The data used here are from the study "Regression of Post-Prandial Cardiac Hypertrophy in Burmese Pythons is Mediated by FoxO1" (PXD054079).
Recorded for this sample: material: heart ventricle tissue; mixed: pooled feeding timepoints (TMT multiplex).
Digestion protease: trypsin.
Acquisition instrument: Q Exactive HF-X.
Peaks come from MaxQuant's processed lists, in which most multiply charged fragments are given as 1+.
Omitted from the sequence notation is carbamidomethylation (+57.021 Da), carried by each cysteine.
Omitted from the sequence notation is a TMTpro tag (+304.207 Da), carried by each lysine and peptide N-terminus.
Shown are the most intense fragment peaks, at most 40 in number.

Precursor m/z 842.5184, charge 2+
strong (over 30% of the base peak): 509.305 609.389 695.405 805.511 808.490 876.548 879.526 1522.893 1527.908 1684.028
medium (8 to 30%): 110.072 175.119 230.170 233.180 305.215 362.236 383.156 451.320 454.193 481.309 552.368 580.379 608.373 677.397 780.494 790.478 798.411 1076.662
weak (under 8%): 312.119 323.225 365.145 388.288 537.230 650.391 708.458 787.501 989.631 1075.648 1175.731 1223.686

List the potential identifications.
GFVSIAPVGTK
Conf.: secure

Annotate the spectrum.
305.215 intact tag; 362.236 b1; 451.320 y1; 481.309 a2; 509.305 b2; 552.368 y2; 580.379 a3; 608.373 b3; 609.389 y3; 677.397 b4-18; 695.405 b4; 708.458 y4; 780.494 a5; 787.501 y5-18; 790.478 b5-18; 805.511 y5; 808.490 b5; 876.548 y6; 879.526 b6; 989.631 y7; 1075.648 b8; 1076.662 y8; 1175.731 y9; 1684.028 prec

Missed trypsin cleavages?
Missed sites: 0.

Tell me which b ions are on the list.
b1, b2, b3, b4, b5, b6 and b8.

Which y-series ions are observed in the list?
y1, y2, y3, y4, y5, y6, y7, y8 and y9.